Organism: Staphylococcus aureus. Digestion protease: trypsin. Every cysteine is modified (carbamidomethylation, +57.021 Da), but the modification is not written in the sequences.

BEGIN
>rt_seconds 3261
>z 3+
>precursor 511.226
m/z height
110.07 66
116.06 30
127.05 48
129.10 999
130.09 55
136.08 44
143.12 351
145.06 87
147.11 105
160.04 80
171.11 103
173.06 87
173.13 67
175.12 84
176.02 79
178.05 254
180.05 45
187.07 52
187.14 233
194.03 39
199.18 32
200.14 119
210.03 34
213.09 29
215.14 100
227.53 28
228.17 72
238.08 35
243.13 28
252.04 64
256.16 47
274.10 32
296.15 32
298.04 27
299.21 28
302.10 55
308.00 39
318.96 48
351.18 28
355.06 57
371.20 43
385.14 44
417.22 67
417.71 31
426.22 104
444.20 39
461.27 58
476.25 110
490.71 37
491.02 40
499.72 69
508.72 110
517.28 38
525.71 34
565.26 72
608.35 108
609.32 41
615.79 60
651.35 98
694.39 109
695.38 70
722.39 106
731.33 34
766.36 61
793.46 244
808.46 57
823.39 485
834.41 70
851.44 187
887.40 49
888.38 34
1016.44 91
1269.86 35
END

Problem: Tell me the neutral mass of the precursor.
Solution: The expression (m/z − 1.00728) × 3 evaluates to 1530.656 Da.

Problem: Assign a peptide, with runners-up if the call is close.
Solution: DGETIEYDHTSHK
Confidence: almost certain

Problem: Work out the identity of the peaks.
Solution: 110.07 (imm. H) | 129.10 (y1-H2O) | 130.09 (y1-NH3) | 136.08 (imm. Y) | 145.06 (a2) | 147.11 (y1) | 173.06 (b2) | 274.10 (a3) | 296.15 (y5-H2O²⁺) | 302.10 (b3) | 371.20 (y3) | 385.14 (b4-H2O) | 444.20 (y7²⁺) | 499.72 (y8-H2O²⁺) | 508.72 (y8²⁺) | 565.26 (y9²⁺) | 609.32 (y5) | 615.79 (y10²⁺) | 887.40 (y7) | 1016.44 (y8)

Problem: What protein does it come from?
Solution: Penicillin binding protein 2 (pbp2, A0A6F8Z5L1), residues 551 to 563; it is shared, with other genes numbering 12.